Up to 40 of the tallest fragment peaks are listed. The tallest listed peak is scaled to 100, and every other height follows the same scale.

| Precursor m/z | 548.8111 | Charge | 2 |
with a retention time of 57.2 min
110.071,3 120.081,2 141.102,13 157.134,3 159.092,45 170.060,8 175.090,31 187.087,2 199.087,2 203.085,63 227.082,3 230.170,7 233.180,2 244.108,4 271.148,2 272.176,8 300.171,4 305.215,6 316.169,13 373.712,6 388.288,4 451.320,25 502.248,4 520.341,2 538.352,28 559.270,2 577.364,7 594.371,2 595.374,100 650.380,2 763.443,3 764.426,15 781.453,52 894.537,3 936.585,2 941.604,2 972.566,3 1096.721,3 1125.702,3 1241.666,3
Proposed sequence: MAIWGSK[+304.2071]
Reliability: 98%
Other possibilities: -
Chemical formula: C44[13C]7H82N10[15N]2O12S | Calculated monoisotopic mass: 1095.6071 Da | Explained intensity: 84% | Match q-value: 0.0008 | Order not fixed by the main ion series: M1-A2
Fragment ions:
159.092,immonium W
175.090,a2
203.085,b2
244.108,internal-WG
272.176,internal-IW-28
300.171,internal-IW
305.215,tag ion
316.169,b3
451.320,y1
502.248,b4
520.341,y2-18
538.352,y2
559.270,b5
577.364,y3-18
595.374,y3
763.443,y4-18
764.426,y4-17
781.453,y4
894.537,y5

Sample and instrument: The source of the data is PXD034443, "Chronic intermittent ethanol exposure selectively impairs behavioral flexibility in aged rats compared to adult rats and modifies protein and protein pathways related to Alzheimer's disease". The sample comes from Rattus norvegicus. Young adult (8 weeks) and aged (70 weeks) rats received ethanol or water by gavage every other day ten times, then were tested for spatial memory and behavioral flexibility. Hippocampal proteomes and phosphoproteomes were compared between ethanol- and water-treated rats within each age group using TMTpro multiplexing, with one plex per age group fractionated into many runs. Sample details: material: hippocampus; time: young adult (8 weeks old at start); tmt mix: ethanol gavage and water gavage rats; fraction: 10. The digesting enzyme was trypsin. Instrument of acquisition: Q Exactive HF.